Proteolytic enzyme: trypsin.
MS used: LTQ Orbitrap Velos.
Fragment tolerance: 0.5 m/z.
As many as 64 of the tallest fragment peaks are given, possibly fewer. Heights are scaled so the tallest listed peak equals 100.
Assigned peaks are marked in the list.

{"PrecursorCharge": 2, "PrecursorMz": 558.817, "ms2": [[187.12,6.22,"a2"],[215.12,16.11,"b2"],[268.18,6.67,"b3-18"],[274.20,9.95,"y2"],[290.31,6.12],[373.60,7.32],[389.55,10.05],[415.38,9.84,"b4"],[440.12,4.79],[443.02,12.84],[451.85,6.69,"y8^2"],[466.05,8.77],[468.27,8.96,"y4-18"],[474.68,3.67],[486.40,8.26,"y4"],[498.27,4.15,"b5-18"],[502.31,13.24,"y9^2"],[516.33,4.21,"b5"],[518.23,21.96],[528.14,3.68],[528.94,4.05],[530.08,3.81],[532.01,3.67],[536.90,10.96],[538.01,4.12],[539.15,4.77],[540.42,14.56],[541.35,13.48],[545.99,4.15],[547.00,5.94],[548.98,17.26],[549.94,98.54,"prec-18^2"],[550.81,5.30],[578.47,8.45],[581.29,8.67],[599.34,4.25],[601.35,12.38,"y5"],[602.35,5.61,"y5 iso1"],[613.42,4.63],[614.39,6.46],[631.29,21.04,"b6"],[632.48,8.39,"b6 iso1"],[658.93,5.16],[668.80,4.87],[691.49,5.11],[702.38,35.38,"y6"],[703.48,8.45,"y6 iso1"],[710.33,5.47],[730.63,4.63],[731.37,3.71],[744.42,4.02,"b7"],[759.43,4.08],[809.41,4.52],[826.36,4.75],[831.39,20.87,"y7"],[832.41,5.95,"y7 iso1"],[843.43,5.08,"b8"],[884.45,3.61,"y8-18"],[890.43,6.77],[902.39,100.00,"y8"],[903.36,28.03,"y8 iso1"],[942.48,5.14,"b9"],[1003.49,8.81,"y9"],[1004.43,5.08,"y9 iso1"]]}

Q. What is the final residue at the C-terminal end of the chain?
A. Arginine, R.

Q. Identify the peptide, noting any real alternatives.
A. ITAETDLVVR
Assignment confidence: 99%

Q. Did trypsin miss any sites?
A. No, none.